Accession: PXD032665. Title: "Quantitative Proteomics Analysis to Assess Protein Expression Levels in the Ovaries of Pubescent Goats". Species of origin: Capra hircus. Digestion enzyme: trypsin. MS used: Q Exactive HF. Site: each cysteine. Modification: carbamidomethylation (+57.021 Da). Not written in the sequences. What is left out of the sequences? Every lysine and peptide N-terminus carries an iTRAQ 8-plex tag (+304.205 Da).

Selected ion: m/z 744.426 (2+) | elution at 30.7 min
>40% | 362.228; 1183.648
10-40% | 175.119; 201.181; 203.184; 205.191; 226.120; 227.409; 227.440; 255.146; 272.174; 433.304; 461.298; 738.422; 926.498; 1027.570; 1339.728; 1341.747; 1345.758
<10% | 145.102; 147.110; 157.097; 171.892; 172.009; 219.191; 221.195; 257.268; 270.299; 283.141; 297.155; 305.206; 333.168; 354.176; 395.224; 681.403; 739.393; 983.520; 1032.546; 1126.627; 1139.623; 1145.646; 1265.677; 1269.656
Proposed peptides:
- GVTSTGPQALPR - confident
Formula: C57[13C]7H110N19[15N]O20 | Monoisotopic mass: 1486.8410 Da | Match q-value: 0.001 | Residues the ladder does not order: S4-T5, P7-Q8, A9-L10
Peak identities: 175.12 -> y1 | 272.17 -> y2 | 681.40 -> y6 | 738.42 -> y7 | 926.50 -> y9 | 1027.57 -> y10 | 1126.63 -> y11 | 362.23 -> b1 | 461.30 -> b2 | 1032.55 -> b8 | 255.15 -> y2-NH3 | 433.30 -> a2 | 283.14 -> internal-GPQ | 297.16 -> internal-PQA | 354.18 -> internal-GPQA